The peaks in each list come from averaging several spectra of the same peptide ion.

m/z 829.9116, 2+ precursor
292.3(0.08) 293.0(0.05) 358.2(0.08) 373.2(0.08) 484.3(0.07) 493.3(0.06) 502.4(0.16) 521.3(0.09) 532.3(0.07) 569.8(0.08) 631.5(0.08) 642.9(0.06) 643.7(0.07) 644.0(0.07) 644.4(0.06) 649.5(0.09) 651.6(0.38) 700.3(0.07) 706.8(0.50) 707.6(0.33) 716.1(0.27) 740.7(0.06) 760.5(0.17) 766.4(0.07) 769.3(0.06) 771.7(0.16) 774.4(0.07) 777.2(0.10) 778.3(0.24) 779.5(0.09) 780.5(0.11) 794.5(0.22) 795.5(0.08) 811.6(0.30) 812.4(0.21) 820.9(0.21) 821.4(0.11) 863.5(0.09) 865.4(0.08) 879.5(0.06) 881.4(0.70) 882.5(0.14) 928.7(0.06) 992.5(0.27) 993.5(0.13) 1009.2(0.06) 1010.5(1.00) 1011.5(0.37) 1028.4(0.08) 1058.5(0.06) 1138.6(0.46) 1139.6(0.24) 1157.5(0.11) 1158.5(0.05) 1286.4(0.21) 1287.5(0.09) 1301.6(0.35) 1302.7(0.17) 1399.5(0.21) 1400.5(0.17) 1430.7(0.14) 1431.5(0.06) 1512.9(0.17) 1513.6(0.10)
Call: VEEYKESYEEIIK
Probability correct: 0.99
Modified residues: none; Molecular formula: C75H115N15O27; Calculated mass: 1657.8087 Da; Explained intensity: 76%; Bond coverage: 12 of 12; From protein: H/ACA ribonucleoprotein complex subunit nhp2 (nhp2, Q9P7H0); Position in protein: 135-147; Taxon: Schizosaccharomyces pombe
Fragment matches: 358.2 b3+, 373.2 y3+, 484.3 y4-H2O+, 493.3 a4+, 502.4 y4+, 521.3 b4+, 569.8 y9++, 643.7 b10++, 649.5 b5+, 651.6 y10++, 700.3 b11++, 706.8 y11-H2O++, 716.1 y11++, 778.3 b6+, 780.5 y12++, 794.5 y6+, 795.5 y6+ iso1, 820.9 precursor-H2O++, 863.5 y7-H2O+, 865.4 b7+, 881.4 y7+, 882.5 y7+ iso1, 992.5 y8-H2O+, 993.5 y8-H2O+ iso1, 1010.5 y8+, 1011.5 y8+ iso1, 1028.4 b8+, 1138.6 y9+, 1139.6 y9+ iso1, 1157.5 b9+, 1158.5 b9+ iso1, 1286.4 b10+, 1287.5 b10+ iso1, 1301.6 y10+, 1302.7 y10+ iso1, 1399.5 b11+, 1400.5 b11+ iso1, 1430.7 y11+, 1431.5 y11+ iso1, 1512.9 b12+

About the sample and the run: Organism: Schizosaccharomyces pombe. Fragmentation mode: CID. Fragment tolerance: 0.5 m/z.